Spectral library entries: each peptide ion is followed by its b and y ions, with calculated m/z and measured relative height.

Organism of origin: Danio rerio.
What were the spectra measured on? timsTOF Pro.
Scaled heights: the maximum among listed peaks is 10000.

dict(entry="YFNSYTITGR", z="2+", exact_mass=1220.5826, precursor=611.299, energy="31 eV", m_z=[311.139,333.188,425.182,446.272,512.214,547.320,675.277,710.383,776.325,797.415,911.458,990.457,1058.526], intensity=[5991,6616,3438,3230,3542,3438,677,6040,573,10000,3386,1719,1354], ann=["b2","y3","b3","y4","b4","y5","b5","y6","b6","y7","y8","b8","y9"])

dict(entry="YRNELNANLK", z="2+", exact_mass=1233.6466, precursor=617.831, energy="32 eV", m_z=[260.197,320.172,374.240,434.215,445.277,559.320,563.257,672.404,676.341,790.384,801.446,861.421,915.489,975.464,1088.548], intensity=[8271,9810,1923,6924,5962,3845,10000,9614,2500,8462,2115,4614,1731,9424,4614], ann=["y2","b2","y3","b3","y4","y5","b4","y6","b5","b6","y7","b7","y8","b8","b9"])

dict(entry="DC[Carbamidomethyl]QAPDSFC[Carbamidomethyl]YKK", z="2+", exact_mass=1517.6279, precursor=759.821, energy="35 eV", m_z=[275.208,276.065,404.123,438.271,475.161,598.302,687.240,745.370,832.402,921.341,947.429,1044.482,1081.371,1115.519,1243.578,1372.530], intensity=[2047,2512,10000,1488,3999,2233,1721,2325,1721,1768,465,2512,419,1721,930,465], ann=["y2","b2","b3","y3","b4","y4","b6","y5","y6","b8","y7","y8","b9","y9","y10","b11"])

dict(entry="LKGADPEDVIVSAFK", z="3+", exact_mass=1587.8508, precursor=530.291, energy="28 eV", m_z=[294.181,370.245,413.701,452.250,485.272,551.319,664.403,763.471,826.394], intensity=[6924,7178,9487,2820,2307,10000,9741,2563,6411], ann=["y2","b4","b8^2","y4","b5","y5","y6","y7","b8"])

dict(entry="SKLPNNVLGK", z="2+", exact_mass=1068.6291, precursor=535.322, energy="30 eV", m_z=[204.134,216.134,317.218,329.218,416.287,426.271,530.330,540.314,644.373,654.357,741.425,753.425,854.509,866.509,923.531], intensity=[732,1030,1740,2563,984,755,1350,343,1053,252,10000,504,2539,275,435], ann=["y2","b2","y3","b3","y4","b4","y5","b5","y6","b6","y7","b7","y8","b8","b9"])

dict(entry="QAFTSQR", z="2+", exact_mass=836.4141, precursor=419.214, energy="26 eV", m_z=[303.178,390.210,448.219,491.257,535.251,638.326,663.310,709.363], intensity=[2046,3899,2433,9961,425,10000,1506,2935], ann=["y2","y3","b4","y4","b5","y5","b6","y6"])

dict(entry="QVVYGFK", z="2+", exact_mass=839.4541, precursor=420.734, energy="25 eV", m_z=[228.134,294.181,327.203,351.203,514.266,547.287,613.334,694.356,712.403], intensity=[1514,4417,631,10000,8169,442,6812,947,2429], ann=["b2","y2","b3","y3","y4","b5","y5","b6","y6"])